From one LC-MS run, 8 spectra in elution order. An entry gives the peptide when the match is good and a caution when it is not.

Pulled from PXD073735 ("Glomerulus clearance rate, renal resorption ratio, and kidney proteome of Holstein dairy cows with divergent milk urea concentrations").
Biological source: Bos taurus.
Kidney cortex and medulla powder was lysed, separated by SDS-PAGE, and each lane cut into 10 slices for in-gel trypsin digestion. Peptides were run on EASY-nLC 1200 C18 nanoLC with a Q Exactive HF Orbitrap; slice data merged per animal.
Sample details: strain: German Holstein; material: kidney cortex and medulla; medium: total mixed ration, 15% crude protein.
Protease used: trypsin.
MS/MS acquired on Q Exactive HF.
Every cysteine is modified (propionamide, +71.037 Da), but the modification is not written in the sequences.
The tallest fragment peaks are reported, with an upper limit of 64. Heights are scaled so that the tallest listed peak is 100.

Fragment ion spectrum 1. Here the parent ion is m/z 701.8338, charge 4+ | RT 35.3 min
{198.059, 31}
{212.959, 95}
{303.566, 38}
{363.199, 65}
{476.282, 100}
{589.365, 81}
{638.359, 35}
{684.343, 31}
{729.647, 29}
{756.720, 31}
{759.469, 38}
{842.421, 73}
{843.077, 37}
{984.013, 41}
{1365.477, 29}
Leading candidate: M(ox)MNGSHYSYSENRVEKDGLILTSR as its M+1 isotope
P(correct): 0.55
Other possibilities: MM(ox)NGSHYSYSENRVEKDGLILTSR as its M+1 isotope, probability 0.25; M(ox)MN(deam)GSHYSYSENRVEKDGLILTSR, probability 0.10
Organism: Bos taurus; Observed mass: 2803.306 Da (M+1 peak)
Peak assignments under the best match: 476.282 = y4, 589.365 = y5, 842.421 = y22³⁺, 363.199 = y3, 984.013 = y17²⁺, 759.469 = y7

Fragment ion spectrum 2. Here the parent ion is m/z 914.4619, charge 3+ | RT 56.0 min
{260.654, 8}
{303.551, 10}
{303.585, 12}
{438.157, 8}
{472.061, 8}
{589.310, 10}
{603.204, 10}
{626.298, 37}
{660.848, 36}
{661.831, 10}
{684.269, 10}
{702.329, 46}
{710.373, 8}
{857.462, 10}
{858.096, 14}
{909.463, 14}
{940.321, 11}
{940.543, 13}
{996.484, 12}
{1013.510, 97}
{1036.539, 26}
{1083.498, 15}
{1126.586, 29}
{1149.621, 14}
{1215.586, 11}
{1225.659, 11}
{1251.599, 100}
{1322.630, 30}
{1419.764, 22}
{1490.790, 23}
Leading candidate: ALETSHVQGILNGVAPASSTTNAEFAR
P(correct): 0.90
Other possibilities: none in contention
Error: -5.2 ppm; Cleavages seen: 7 of 26; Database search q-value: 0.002; Organism: Bos taurus; Observed mass: 2740.364 Da
Peak assignments: 1251.599 = y12, 626.298 = y12²⁺, 660.848 = b13²⁺, 1322.630 = y13, 1036.539 = b10, 1490.790 = b15, 1419.764 = b14, 1083.498 = y10, 1149.621 = b11, 996.484 = y9, 661.831 = y13²⁺, 710.373 = b14²⁺

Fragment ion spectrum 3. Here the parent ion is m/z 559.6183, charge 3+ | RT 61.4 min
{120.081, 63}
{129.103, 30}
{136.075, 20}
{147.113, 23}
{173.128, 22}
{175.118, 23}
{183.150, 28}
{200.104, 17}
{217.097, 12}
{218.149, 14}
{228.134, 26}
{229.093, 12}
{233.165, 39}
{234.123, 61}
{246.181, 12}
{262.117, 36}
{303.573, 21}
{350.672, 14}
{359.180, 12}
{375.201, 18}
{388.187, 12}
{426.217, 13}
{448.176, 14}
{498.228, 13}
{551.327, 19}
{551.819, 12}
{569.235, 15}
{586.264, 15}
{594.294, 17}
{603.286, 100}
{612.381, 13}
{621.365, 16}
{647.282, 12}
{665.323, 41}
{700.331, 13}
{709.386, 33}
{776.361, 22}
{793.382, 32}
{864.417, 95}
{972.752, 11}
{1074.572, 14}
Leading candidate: NFINNPLAQADW(kyn)AAK
P(correct): 0.85
Other possibilities: anything else, probability 0.15
Error: +0.7 ppm; Cleavages seen: 9 of 14; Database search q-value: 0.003; Organism: Bos taurus; Observed mass: 1675.833 Da
Peak assignments: 603.286 = b5, 864.417 = y8, 120.081 = imm F, 234.123 = a2, 665.323 = y6, 262.117 = b2, 793.382 = y7, 129.103 = y1-H2O, 228.134 = int(IN), 147.113 = y1, 776.361 = y7-NH3, 375.201 = b3, 200.104 = int(AQ), 586.264 = b5-NH3, 218.149 = y2, 700.331 = b6, 388.187 = y7-H2O²⁺, 229.093 = int(NN)

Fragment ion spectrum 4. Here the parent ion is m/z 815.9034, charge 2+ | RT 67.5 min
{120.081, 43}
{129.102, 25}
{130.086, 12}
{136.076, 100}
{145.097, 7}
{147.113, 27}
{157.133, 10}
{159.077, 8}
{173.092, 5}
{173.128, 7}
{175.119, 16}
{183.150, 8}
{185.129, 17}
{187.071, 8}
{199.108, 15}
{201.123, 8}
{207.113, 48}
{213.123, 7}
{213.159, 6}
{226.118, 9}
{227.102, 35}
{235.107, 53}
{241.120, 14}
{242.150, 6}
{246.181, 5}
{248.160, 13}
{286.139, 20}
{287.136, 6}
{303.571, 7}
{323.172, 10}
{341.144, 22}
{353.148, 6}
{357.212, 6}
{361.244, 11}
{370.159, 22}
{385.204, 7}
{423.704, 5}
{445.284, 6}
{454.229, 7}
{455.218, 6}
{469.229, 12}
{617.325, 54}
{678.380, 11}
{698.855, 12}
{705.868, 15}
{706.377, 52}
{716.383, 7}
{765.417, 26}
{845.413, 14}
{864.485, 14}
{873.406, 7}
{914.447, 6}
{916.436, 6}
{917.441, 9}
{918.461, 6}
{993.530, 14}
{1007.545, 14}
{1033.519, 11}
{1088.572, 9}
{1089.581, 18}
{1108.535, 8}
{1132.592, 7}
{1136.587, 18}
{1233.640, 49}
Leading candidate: SFYPEE(me)VSSMVLTK
P(correct): 0.45
Other possibilities: SFYPE(me)EVSSMVLTK, probability 0.45
The peaks do not settle the modification site.
Organism: Bos taurus; Observed mass: 1629.792 Da
Peak assignments under the best match: 136.076 = imm Y, 617.325 = y11²⁺, 235.107 = b2, 1233.640 = y11, 207.113 = a2, 120.081 = imm F, 227.102 = int(PE), 147.113 = y1, 765.417 = y7, 129.102 = y1-H2O, 370.159 = int(PEE(me)), 1136.587 = y10, 199.108 = int(PE-CO), 864.485 = y8, 1007.545 = y9, 248.160 = y2, 698.855 = y12²⁺, 469.229 = int(PEE(me)V), 130.086 = y1-NH3, 361.244 = y3, 678.380 = y6, 213.159 = int(VL)

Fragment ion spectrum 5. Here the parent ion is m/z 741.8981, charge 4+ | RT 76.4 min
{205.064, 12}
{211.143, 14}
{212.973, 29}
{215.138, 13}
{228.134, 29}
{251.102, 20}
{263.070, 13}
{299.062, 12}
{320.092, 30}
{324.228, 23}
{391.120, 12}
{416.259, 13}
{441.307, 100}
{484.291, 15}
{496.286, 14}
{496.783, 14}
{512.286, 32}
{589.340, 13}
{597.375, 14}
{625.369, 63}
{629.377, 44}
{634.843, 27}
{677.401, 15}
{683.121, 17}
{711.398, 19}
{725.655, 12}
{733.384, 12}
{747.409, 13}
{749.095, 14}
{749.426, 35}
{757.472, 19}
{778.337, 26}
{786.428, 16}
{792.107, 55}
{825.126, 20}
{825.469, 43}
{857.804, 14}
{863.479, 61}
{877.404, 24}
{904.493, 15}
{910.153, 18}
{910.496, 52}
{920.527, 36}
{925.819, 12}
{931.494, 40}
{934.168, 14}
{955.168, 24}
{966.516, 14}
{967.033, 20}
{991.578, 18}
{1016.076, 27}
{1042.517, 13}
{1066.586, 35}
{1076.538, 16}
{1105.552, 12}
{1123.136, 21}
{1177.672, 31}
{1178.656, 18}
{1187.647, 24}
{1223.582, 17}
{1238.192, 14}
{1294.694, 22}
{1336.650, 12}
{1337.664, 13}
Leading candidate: VAGM(ox)DVELTVEERNLLSVAYKNVIGAR as its M+2 isotope
P(correct): 0.99
Other possibilities: none in contention
Cleavages seen: 15 of 26; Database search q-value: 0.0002; Organism: Bos taurus; Observed mass: 2963.563 Da (M+2 peak)
Peak assignments: 863.479 = y23³⁺, 792.107 = y21³⁺, 629.377 = y6, 931.494 = y25³⁺, 920.527 = y8, 749.426 = y20³⁺ iso1, 1066.586 = y19²⁺, 1177.672 = y11, 320.092 = int(GM(ox)D), 228.134 = b3, 1016.076 = y18²⁺, 955.168 = y26³⁺, 1187.647 = y21²⁺, 1294.694 = y23²⁺, 1123.136 = y20²⁺, 825.126 = y22³⁺, 711.398 = y19³⁺, 757.472 = y7, 991.578 = y9, 1178.656 = y21-H2O²⁺, 496.783 = y9²⁺ iso1, 749.095 = y20³⁺, 496.286 = y9²⁺, 416.259 = y4, 589.340 = y11²⁺

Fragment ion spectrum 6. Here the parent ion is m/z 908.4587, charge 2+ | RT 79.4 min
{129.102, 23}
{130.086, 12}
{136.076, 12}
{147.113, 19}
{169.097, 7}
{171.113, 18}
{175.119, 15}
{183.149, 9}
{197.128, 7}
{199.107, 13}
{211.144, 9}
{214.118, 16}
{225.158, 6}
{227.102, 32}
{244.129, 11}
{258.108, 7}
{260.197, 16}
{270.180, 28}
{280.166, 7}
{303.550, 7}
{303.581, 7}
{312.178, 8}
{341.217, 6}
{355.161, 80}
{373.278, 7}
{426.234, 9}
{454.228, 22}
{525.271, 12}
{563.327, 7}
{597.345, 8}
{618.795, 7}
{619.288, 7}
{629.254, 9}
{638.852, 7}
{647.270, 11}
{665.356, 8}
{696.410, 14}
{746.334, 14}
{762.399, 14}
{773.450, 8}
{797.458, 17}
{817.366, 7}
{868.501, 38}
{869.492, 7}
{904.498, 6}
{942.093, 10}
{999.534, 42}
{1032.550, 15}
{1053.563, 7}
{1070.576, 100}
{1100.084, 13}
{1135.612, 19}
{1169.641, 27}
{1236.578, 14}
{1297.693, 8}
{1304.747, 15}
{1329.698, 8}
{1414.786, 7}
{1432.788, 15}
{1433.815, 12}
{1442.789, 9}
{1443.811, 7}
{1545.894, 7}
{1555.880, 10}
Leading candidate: (fo)-YTPEQVAMATVTALHR
P(correct): 0.85
Other possibilities: anything else, probability 0.15
Error: +2.4 ppm; Cleavages seen: 11 of 15; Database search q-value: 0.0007; Organism: Bos taurus; Observed mass: 1814.903 Da
Peak assignments: 1070.576 = y10, 355.161 = int(PEQ), 999.534 = y9, 868.501 = y8, 1169.641 = y11, 454.228 = int(PEQV), 797.458 = y7, 175.119 = y1, 762.399 = y14²⁺, 746.334 = b6, 696.410 = y6, 136.076 = imm Y, 647.270 = b5, 629.254 = b5-H2O, 426.234 = y8-NH3²⁺, 312.178 = y2, 1297.693 = y12, 597.345 = y5, 1053.563 = y10-NH3, 817.366 = b7

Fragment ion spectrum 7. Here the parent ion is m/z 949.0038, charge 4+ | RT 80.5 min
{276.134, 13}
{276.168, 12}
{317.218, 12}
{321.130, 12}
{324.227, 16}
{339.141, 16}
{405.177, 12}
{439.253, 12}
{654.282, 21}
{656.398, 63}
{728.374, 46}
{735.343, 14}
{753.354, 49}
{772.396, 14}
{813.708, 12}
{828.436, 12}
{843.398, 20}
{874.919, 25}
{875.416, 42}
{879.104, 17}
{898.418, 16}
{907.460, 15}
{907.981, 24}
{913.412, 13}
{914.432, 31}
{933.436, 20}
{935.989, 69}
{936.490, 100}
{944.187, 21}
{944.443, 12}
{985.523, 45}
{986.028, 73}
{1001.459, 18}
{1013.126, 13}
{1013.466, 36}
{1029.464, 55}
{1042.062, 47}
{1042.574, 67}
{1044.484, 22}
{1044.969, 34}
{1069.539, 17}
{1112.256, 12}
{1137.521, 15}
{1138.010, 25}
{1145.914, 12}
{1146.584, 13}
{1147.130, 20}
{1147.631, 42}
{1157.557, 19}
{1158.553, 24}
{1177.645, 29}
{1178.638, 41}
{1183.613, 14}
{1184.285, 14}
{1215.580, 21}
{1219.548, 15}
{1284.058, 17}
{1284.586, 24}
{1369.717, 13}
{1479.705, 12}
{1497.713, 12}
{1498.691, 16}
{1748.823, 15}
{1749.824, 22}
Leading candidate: ELLTEFGYKGEETPIIVGSALCALEQRDPELGLK as its M+3 isotope
P(correct): 0.60
Other possibilities: anything else, probability 0.40
Observed mass: 3791.986 Da (M+3 peak)
Peak assignments: 936.490 = y17²⁺ iso1, 986.028 = y18²⁺ iso1, 935.989 = y17²⁺, 656.398 = y6, 1042.062 = y19²⁺, 985.523 = y18²⁺, 1147.631 = y21²⁺ iso1, 1147.130 = y21²⁺, 324.227 = int(PII), 907.460 = y16²⁺, 772.396 = b7-H2O, 317.218 = y3, 1479.705 = b13-H2O, 1497.713 = b13, 439.253 = b4-H2O, 828.436 = y14²⁺

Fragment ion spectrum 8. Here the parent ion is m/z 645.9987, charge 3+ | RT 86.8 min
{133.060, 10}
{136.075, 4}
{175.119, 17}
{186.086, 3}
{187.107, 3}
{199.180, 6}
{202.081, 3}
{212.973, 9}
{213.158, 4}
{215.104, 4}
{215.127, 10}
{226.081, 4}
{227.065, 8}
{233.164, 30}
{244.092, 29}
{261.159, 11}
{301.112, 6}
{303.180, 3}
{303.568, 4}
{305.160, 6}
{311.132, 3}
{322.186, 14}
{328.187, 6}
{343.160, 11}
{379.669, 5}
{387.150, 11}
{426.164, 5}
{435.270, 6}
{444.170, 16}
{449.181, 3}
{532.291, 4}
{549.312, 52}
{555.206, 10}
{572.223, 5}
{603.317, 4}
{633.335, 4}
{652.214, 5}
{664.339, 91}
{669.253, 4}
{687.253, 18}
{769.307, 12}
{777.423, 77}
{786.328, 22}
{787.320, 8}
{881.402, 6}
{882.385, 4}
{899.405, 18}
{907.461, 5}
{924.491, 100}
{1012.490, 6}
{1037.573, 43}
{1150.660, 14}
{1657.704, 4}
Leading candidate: DQE(me)GQDVLLFIDNIFR
P(correct): 0.90
Other possibilities: none in contention
Error: +0.2 ppm; Cleavages seen: 14 of 15; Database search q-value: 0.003; Observed mass: 1934.974 Da
Peak assignments: 924.491 = y7, 664.339 = y5, 777.423 = y6, 549.312 = y4, 1037.573 = y8, 233.164 = int(LF-CO), 244.092 = b2, 786.328 = b7, 899.405 = b8, 687.253 = b6, 175.119 = y1, 444.170 = b4, 1150.660 = y9, 322.186 = y2, 261.159 = int(LF), 387.150 = b3, 343.160 = int(QDV), 555.206 = b5-NH3, 227.065 = b2-NH3, 435.270 = y3, 881.402 = b8-H2O, 301.112 = int(GQD), 305.160 = y2-NH3, 1012.490 = b9, 328.187 = int(DVL), 907.461 = y7-NH3, 572.223 = b5, 426.164 = b4-H2O, 532.291 = y4-NH3, 213.158 = int(VL), 226.081 = b2-H2O, 882.385 = b8-NH3, 186.086 = int(GQ)